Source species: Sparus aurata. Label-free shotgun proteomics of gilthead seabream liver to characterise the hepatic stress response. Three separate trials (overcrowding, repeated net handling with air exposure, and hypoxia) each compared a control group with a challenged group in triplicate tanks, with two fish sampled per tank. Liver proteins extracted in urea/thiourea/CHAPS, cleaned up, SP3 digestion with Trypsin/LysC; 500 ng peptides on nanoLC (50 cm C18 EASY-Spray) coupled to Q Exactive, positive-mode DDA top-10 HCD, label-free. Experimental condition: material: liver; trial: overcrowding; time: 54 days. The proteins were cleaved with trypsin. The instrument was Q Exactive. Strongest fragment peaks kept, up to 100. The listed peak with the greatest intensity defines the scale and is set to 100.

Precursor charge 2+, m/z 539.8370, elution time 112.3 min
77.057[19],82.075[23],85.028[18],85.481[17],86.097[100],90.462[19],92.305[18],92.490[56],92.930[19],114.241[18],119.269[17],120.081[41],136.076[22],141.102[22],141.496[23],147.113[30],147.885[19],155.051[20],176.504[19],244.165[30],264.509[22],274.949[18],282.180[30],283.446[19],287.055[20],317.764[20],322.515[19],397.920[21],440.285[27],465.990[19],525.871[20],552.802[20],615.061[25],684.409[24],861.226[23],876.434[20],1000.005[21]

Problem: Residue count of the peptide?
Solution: Residues: 10.

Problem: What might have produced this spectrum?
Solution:
1. APLLPFPVPK: 99%

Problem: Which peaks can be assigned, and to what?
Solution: 147.113 y1, 244.165 y2, 440.285 y4, 684.409 y6, 282.180 b3, 141.102 a2, 86.097 imm L/I, 120.081 imm F